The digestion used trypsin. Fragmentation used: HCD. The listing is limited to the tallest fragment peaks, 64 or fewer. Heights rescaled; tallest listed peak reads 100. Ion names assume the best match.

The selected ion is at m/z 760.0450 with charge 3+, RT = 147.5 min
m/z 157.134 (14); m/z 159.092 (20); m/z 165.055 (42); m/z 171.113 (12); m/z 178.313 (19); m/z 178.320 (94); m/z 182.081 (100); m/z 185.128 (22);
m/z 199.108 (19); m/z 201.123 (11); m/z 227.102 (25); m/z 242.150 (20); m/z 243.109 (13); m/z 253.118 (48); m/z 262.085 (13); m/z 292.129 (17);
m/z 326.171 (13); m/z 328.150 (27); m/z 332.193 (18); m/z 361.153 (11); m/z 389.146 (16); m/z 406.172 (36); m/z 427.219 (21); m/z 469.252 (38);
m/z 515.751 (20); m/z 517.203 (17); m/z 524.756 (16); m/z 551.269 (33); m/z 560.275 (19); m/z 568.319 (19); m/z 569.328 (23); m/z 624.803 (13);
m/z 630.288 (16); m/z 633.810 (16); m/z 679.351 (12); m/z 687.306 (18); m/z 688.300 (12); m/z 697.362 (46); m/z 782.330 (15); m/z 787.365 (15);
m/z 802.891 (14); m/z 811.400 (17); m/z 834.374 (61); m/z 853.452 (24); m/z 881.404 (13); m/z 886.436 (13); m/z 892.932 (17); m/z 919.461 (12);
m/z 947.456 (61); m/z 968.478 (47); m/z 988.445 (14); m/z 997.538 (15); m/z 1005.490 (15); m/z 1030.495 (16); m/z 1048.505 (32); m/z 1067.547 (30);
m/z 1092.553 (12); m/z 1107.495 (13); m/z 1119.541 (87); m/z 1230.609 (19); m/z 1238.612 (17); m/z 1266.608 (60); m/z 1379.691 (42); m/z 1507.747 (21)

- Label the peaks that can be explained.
  182.081: y1 +Y, 253.118: y2 +A, 1230.609: y10, 687.306: b6, 834.374: b7 +F, 947.456: b8 +L, 1048.505: b9 +T, 524.756: b9^2, 1119.541: b10 +A, 560.275: b10^2, 1266.608: b11 +F, 633.810: b11^2, 1379.691: b12 +L, 1507.747: b13 +Q, 811.400: b14^2 +N, 892.932: b15^2 +Y, 1030.495: b9-H2O, 515.751: b9-H2O^2, 551.269: b10-H2O^2, 624.803: b11-H2O^2, 802.891: b14-NH3^2, 919.461: a8, 1238.612: a11, 157.134: internal-LA-CO, 185.128: internal-LA, 242.150: internal-LQ, 243.109: internal-QN, 292.129: internal-YQ, 406.172: internal-QNY

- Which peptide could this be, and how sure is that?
  NTGREEFLTAFLQNYQLAY, very strong, 99%

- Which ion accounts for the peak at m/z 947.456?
  Peak m/z 947.456 -> b8: the first 8 residues (NTGREEFL), charge 1+.

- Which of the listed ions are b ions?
  b6, b7, b8, b9, b10, b11, b12, b13, b14 and b15.

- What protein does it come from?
  IgGFc-binding protein (FCGBP, Q9Y6R7), residues 30 to 48.